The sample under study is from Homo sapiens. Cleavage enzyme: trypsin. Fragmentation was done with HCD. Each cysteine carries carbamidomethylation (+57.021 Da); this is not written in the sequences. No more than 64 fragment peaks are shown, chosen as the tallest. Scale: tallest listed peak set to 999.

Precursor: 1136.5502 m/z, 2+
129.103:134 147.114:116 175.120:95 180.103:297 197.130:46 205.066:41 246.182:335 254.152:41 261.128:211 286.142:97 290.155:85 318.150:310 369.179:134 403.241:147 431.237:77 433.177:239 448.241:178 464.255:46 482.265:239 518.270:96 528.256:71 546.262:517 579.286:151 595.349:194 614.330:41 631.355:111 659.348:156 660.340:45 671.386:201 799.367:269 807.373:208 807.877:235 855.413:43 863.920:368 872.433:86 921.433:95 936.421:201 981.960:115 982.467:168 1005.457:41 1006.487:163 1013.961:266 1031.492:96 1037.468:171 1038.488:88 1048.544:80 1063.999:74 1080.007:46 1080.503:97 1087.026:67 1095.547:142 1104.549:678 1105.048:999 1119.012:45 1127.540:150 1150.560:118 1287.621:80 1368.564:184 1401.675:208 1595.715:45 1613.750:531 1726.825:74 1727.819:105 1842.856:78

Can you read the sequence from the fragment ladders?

Charge 2+ and m/z 1136.5502 put the neutral mass of the precursor at 2271.086 Da.

The y series goes from the C-terminus, and its starting value is water plus a proton (19.018):
y1 147.114: +128.096 = K
y2 246.182: +99.068 = V
y4 448.241: +202.059 = a mass that would fit A + M, or D + S
y5 579.286: +131.045 = M
y7 799.367: +220.081 = a mass that would fit G + Y
y8 936.421: +137.054 = H
y9 1037.468: +101.047 = T
y10 1150.560: +113.092 = L/I
y11 1287.621: +137.061 = H
y? 1401.675: +114.054 = tentatively N, or G + G
y? 1613.750: +212.075 = a mass that would fit D + P
y? 1726.825: +113.075 = L/I
End of the y ladder to MH+: 545.27 = unidentified residues

b fragments, read from the N-terminus, starting with one proton (1.007):
b2 261.128: +260.121 = a mass that would fit L/I + M(+15.99), or P + Y
b3 318.150: +57.022 = G
b4 431.237: +113.087 = L/I
b5 546.262: +115.025 = D
b6 659.348: +113.086 = L/I

That gives <gap 260.121>GLDL<gap 212.075><gap 114.054>HLTH<gap 220.081>M<gap 202.059>VK; these steps do not settle the rest. L stands for leucine or isoleucine, which have the same mass.

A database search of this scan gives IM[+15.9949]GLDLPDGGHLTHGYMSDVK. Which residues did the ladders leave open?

260.121: IM[+15.9949], 260.119 by calculation
212.075: PD, 212.080 by calculation
114.054: GG, 114.043 by calculation
220.081: GY, 220.085 by calculation
202.059: SD, 202.059 by calculation
The whole peptide comes to 2271.066 Da, against 2271.086 measured.

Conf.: very strong
Annotated peaks: y1 (147.114); y2 (246.182); y4 (448.241); y5 (579.286); y7 (799.367); y8 (936.421); y9 (1037.468); y10 (1150.560); y11 (1287.621); y13 (1401.675); y15 (1613.750); y15^2 (807.373); y16 (1726.825); y16^2 (863.920); y17^2 (921.433); y19^2 (1006.487); y20^2 (1080.007); b2 (261.128); b3 (318.150); b4 (431.237); b5 (546.262); b6 (659.348); b19^2 (1013.961); y1-H2O (129.103); y15-H2O (1595.715); y16-NH3^2 (855.413); b2-CH4SO (197.130); b3-CH4SO (254.152); b5-CH4SO (482.265); b5-H2O (528.256); b6-CH4SO (595.349); a3 (290.155); a4 (403.241); a5 (518.270); a6 (631.355); parent-CH4SO^2 (1104.549); parent-H2O^2 (1127.540); internal-M[+15.9949]G (205.066); internal-GLD (286.142); internal-M[+15.9949]GLD (433.177); y15^2+i (807.877); y20^2+i (1080.503); parent-CH4SO^2+i (1105.048); y16+i (1727.819)